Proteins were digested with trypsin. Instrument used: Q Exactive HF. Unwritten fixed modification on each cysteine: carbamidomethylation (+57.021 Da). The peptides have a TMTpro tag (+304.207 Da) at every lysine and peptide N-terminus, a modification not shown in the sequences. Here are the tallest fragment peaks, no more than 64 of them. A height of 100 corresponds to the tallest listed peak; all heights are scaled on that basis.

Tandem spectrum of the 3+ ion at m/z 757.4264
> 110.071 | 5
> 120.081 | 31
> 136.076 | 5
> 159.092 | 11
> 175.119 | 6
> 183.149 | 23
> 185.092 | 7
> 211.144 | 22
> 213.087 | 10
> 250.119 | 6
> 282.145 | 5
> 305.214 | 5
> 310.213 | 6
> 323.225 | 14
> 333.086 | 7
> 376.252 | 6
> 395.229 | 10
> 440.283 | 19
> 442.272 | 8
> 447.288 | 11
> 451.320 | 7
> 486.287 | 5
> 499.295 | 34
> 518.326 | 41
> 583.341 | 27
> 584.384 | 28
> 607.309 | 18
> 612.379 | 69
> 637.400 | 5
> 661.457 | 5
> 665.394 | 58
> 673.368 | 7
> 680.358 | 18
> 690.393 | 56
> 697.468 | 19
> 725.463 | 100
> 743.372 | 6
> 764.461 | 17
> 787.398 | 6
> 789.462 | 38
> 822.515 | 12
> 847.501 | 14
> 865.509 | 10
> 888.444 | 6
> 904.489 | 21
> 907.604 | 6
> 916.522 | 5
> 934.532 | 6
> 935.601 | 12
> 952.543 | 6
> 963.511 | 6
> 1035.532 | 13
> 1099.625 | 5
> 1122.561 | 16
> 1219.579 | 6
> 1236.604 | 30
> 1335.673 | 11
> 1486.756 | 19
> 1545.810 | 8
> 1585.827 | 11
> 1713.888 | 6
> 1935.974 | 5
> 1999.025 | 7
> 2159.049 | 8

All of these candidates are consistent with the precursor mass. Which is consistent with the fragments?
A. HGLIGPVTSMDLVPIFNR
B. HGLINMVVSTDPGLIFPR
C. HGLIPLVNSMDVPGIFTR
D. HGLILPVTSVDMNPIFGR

Answer: C (HGLIPLVNSMDVPGIFTR).

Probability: 0.99
Matched peaks: 725.463 b4, 612.379 b3, 690.393 y6, 789.462 y7, 499.295 b2, 120.081 imm F, 1236.604 y11, 584.384 a3, 183.149 internal IP-CO, 211.144 internal IP, 904.489 y8, 697.468 a4, 1122.561 y10, 1035.532 y9, 935.601 b6, 822.515 b5, 1335.673 y12, 1545.810 y14, 442.272 b1, 673.368 y6-NH3, 1219.579 y11-NH3, 175.119 y1, 907.604 a6, 310.213 internal PLV, 110.071 imm H, 305.214 tag ion